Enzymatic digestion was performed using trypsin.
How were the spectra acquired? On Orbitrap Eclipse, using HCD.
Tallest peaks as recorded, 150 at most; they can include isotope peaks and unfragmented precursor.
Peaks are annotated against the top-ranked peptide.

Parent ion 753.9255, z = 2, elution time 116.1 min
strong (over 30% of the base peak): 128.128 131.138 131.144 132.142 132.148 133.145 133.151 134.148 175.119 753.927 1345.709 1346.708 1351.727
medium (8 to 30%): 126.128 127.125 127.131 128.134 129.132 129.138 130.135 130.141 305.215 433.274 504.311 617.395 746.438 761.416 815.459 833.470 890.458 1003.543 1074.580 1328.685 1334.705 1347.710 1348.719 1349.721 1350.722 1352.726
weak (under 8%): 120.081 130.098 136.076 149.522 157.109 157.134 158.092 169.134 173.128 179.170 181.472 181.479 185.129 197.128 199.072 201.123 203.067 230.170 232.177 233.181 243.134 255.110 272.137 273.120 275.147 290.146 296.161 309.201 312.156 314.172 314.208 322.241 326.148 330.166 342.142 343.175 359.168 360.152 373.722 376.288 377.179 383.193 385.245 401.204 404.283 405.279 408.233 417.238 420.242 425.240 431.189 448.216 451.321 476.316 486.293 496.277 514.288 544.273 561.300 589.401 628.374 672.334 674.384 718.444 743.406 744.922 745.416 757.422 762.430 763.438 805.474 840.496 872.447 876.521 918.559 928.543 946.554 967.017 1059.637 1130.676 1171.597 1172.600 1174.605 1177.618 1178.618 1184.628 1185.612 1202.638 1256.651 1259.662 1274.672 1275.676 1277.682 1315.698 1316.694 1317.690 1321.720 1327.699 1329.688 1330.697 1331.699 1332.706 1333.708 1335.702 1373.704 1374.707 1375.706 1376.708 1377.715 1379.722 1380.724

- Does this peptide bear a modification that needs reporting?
  Yes, it bears a TMTpro tag on the N-terminus.

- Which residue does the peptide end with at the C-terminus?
  Arginine, i.e. R.

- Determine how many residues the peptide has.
  11 residues in total.

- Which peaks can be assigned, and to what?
  y1+ +R 175.119; y2+ +D 290.146; y3+ +S 377.179; y4+ +A 448.216; y5+ +L 561.300; y6+ +I 674.384; y7+ +S 761.416; y8+ +E 890.458; y9+ +L 1003.543; y10+ +A 1074.580; b1+ +(tmtpro)-Q 433.274; b2+ +A 504.311; b3+ +L 617.395; b4+ +E 746.438; b5+ +S 833.470; b6+ +I 946.554; b7+ +L 1059.637; b8+ +A 1130.676; y1-H2O+ 157.109; y1-NH3+ 158.092; y2-H2O+ 272.137; y2-NH3+ 273.120; y3-H2O+ 359.168; y3-NH3+ 360.152; y4-NH3+ 431.189; y5-NH3+ 544.273; y7-H2O+ 743.406; y8-H2O+ 872.447; b5-H2O+ 815.459; b6-H2O+ 928.543; b10-NH3+ 1315.698; a1+ 405.279; a2+ 476.316; a3+ 589.401; a4+ 718.444; a5+ 805.474; a6+ 918.559; prec-H2O++ 744.922; prec++ 753.927; int(AL-CO) 157.134; int(SI-CO) 173.128; int(AL) 185.129; int(SI) 201.123; int(SD) 203.067; int(LE) 243.134; int(ALE-H2O) 296.161; int(LES-H2O) 312.156; int(ALE) 314.172; int(SIL) 314.208; int(LES) 330.166; int(SILA) 385.245; int(ALES) 401.204; intact tag 305.215; reporter 126.128; reporter 127.125; reporter 127.131; reporter 128.128; reporter 128.134; reporter 129.132; reporter 129.138; reporter 130.135; reporter 130.141; reporter 131.138; reporter 131.144; reporter 132.142; reporter 132.148; reporter 133.145; reporter 133.151; reporter 134.148; b10-NH3+ isotope 1316.694; b10-NH3+ 2nd isotope 1317.690

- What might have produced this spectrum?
    (tmtpro)-QALESILASDR: 0.99